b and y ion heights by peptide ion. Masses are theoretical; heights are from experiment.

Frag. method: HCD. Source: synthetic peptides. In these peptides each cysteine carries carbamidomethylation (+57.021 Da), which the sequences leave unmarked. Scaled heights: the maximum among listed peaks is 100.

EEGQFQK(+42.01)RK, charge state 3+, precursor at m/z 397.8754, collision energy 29
147.113	10	y1
237.163	7	y3++
301.193	10	y4++
303.214	5	y2
374.727	74	y5++
438.756	11	y6++
467.267	100	y7++
473.319	17	y3
531.788	12	y8++
601.378	21	y4
748.446	29	y5

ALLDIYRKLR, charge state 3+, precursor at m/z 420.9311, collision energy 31
175.119	7	y1
185.128	8	b2
368.235	2	y5++
424.777	32	y6++
482.290	27	y7++
538.832	100	y8++
595.374	16	y9++

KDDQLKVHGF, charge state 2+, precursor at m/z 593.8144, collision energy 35
166.086	47	y1
223.108	16	y2
244.129	28	b2
360.167	100	y3
459.235	21	y4
482.764	61	b8++
487.215	5	b4
511.275	18	b9++
587.330	21	y5
600.299	12	b5
700.414	19	y6
728.394	12	b6
827.462	12	b7
828.473	9	y7
943.500	11	y8
1058.526	25	y9

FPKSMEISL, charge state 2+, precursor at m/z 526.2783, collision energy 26
132.102	30	y1
219.134	100	y2
245.128	4	b2
332.218	4	y3
360.673	5	b6++
373.223	2	b3
417.215	11	b7++
452.744	9	y8++
460.255	3	b4
460.731	19	b8++
591.296	4	b5
720.339	44	b6
833.423	99	b7
904.481	9	y8
920.455	33	b8

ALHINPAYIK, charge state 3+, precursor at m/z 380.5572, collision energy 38
147.113	56	y1
185.128	1	b2
260.197	31	y2
275.161	2	b5++
296.179	7	y5++
322.187	100	b3
323.687	2	b6++
423.260	19	y3
435.271	22	b4
478.272	5	y8++
494.297	12	y4
549.314	34	b5
591.350	5	y5